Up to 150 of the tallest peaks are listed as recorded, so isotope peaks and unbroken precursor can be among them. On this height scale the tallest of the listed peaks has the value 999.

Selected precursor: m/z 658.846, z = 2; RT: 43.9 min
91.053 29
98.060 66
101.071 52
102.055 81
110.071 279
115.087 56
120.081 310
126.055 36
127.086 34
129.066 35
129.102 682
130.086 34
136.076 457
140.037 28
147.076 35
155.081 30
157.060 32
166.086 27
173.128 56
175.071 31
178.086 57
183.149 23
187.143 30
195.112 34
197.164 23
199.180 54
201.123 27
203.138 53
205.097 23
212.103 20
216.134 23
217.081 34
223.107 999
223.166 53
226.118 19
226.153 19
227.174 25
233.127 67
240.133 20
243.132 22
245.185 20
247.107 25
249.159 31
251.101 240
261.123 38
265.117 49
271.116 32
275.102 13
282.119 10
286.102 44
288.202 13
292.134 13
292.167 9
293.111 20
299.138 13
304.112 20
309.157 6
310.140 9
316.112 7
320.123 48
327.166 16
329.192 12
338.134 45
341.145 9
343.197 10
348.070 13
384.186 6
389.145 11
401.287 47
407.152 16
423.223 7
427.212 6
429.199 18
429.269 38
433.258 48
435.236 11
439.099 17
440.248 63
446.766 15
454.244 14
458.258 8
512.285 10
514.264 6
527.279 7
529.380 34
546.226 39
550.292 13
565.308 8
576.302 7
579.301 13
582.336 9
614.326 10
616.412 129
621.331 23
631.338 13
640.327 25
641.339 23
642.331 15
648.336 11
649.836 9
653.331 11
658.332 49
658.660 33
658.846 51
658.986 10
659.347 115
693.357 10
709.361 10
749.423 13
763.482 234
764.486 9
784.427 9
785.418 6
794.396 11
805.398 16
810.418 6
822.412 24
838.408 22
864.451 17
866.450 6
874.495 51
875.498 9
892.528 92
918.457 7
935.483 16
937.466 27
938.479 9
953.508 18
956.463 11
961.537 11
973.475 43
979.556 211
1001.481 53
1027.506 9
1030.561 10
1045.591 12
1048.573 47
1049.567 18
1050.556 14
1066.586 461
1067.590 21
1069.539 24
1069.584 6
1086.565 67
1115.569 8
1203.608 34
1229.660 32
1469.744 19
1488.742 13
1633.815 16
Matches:
1. SYSSEFSKRLL (confidence 99%)
Calculated monoisotopic mass: 1315.6772 Da
Matched intensity: 51%
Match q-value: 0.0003
From protein: Exocyst complex component 7 (EXOC7, Q9UPT5)
Protein positions: 535-545
Organism: Homo sapiens
Precursor neutral mass: 1315.677 Da
Order not shown by the fragments: none
Peak identities: y(2) 245.19 | y(3) 401.29 | y(4) 529.38 | y(5) 616.41 | y(6) 763.48 | y(7) 892.53 | y(7)(2+) 446.77 | y(8) 979.56 | y(9) 1066.59 | y(10) 1229.66 | b(2) 251.10 | b(3) 338.13 | y(2)-H2O 227.17 | y(8)-H2O 961.54 | y(9)-H2O 1048.57 | b(3)-H2O 320.12 | b(4)-H2O 407.15 | a(2) 223.11 | a(3) 310.14 | precursor-H2O(2+) 649.84 | precursor(2+) 658.85 | int. SS-CO 147.08 | int. SS-H2O 157.06 | int. SS 175.07 | int. SK 216.13 | int. SE 217.08 | int. SSE-H2O 286.10 | int. SSE 304.11 | immonium E 102.06 | immonium F 120.08 | immonium Y 136.08 | y(6) M+1 764.49 | y(9) M+1 1067.59

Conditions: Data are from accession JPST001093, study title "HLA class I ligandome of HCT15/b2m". organism=Homo sapiens. Note that the peptides were measured with no protease digestion. These spectra were measured on Q Exactive.